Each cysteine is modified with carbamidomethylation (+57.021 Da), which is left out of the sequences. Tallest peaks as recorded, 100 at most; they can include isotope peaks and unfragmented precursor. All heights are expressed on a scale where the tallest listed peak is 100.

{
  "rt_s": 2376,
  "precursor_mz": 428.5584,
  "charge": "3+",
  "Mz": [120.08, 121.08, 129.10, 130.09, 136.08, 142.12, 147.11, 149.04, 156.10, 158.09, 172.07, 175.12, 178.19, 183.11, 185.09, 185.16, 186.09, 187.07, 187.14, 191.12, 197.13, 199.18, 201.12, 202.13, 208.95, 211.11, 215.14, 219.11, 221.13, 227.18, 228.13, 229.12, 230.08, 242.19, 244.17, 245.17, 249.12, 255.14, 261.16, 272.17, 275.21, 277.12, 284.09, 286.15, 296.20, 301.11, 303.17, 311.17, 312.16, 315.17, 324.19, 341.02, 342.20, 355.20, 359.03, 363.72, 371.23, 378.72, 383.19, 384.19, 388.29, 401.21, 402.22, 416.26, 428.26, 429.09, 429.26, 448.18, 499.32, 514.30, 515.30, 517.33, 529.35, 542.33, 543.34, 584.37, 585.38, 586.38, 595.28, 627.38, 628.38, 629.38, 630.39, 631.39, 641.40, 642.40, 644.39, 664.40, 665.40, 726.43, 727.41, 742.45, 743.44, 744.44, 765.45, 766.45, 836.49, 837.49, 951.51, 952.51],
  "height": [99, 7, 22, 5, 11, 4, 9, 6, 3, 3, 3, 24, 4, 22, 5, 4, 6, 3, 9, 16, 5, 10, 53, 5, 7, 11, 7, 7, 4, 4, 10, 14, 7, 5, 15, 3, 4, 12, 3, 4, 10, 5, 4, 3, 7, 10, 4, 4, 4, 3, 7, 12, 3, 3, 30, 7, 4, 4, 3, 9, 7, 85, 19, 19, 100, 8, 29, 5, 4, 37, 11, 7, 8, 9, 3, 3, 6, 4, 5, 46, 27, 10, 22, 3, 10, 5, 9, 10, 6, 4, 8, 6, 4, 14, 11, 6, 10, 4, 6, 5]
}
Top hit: FANDATFEIKK
Estimated probability: 0.99
Elemental formula: C59H90N14O18
Calculated mass: 1282.6558 Da
Precursor mass error: -1.9 ppm
Share of listed intensity explained: 23%
Backbone bonds with an ion: 9 of 10
Precursor neutral mass: 1282.653 Da
Cleavage: one end was not made by the enzyme
Order not shown by the fragments: F1-A2
Identified fragments: Imm-F at 120.08, y1-18 at 129.10, a2 at 191.12, y6 at 765.45, y5 at 664.40, internal AND at 301.11, y7 at 836.49, y2 at 275.21, y1 at 147.11, Imm-F 13C at 121.08, y5-17^2 at 324.19, b2 at 219.11, y4 at 517.33, y3 at 388.29, y5 13C at 665.40, y8 at 951.51, y6 13C at 766.45, y1-17 at 130.09, b4 at 448.18, y8 13C at 952.51, y4-18 at 499.32, internal EIK at 371.23, y7 13C at 837.49

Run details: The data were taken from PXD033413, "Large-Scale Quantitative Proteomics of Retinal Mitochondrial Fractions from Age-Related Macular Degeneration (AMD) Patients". The analysed material came from Homo sapiens. Sample details: material: retinal pigment epithelium, organelle-enriched fraction; clinical group: early AMD (Minnesota Grading System stage 2). The proteins were cleaved with trypsin. Data acquired on Orbitrap Fusion Lumos.